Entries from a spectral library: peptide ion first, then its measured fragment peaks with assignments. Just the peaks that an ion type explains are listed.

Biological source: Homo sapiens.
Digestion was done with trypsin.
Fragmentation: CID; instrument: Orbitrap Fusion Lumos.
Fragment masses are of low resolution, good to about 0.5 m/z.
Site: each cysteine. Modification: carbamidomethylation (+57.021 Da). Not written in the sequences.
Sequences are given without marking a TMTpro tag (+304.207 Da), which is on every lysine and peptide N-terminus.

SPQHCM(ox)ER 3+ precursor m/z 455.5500
175.15[4.7] y1,374.62[10.0] y5²⁺,
377.73[7.4] b4²⁺,392.35[8.7] b1,
434.34[100.0] y3-NH3,435.23[2.2] y3-NH3 iso1,
595.78[5.1] b7²⁺,611.26[11.0] y4,
612.16[2.4] y4 iso1,617.38[15.1] b3,
618.33[3.6] b3 iso1,736.42[4.4] b4-H2O,
748.33[9.1] y5,754.43[12.2] b4,
755.41[5.8] b4 iso1
How sure: confident, 99%

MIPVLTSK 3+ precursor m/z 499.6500
367.71[7.4] y4-H2O²⁺,376.72[8.2] y4²⁺,
429.80[28.3] b5²⁺,451.33[100.0] y1,
452.34[13.2] y1 iso1,471.22[7.7] b6-H2O²⁺,
480.29[41.0] b6²⁺,493.63[80.0] precursor-H2O³⁺,
514.78[39.9] b7-H2O²⁺,522.48[7.3] y7-H2O²⁺,
523.76[17.9] b7²⁺,538.37[30.2] y2,
539.39[7.9] y2 iso1,639.40[17.9] y3,
745.47[17.6] b4,858.52[9.8] b5
How sure: confident, 98%